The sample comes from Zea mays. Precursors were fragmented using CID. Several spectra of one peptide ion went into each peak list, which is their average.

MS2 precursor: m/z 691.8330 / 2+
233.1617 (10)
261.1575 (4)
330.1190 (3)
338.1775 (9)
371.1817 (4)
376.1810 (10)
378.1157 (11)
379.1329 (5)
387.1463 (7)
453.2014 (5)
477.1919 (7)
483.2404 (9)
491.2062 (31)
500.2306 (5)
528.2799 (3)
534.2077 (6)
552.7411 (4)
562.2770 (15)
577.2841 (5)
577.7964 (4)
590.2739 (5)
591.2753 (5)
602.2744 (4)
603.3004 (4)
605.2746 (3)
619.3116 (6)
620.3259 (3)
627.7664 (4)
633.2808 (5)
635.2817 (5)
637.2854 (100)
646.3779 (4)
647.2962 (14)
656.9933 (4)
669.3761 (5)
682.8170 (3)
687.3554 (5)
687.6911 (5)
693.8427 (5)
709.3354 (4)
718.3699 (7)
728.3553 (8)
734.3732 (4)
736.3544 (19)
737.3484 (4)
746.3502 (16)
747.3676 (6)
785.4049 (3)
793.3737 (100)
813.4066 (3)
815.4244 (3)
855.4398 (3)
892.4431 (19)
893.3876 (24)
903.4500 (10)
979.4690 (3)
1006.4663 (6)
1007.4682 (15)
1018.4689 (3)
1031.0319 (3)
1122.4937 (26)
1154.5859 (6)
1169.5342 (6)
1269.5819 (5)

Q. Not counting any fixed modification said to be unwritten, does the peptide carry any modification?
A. No, none to report.

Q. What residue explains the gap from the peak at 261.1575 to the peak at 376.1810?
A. They sit 115.0235 apart, and that matches aspartate (D) (residue mass 115.0269).

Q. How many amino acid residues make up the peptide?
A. Residues: 12.

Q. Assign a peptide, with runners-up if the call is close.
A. LFDDVGVPSDYR
Reliability: secure, 99%

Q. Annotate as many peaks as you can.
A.
a2+: 233.1617
b2+: 261.1575
y2+: 338.1775
internal DVGV: 371.1817
b3+: 376.1810
internal DDVG: 387.1463
y3+: 453.2014
internal FDDV: 477.1919
b4+: 491.2062
y10-H2O++: 552.7411
a5+: 562.2770
b5+: 590.2739
y11++: 635.2817
y5+: 637.2854
b6+: 647.2962
parent-H2O++: 682.8170
b7-H2O+: 728.3553
y6+: 736.3544
y6+ iso1: 737.3484
y7+: 793.3737
y8+: 892.4431
y9+: 1007.4682
y10+: 1122.4937

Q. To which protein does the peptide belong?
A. Catalase isozyme 3 (CAT3, P18123), residues 191 to 202.

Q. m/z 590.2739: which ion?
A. It is b5+ at m/z 590.2739: the first 5 residues (LFDDV), charge 1+.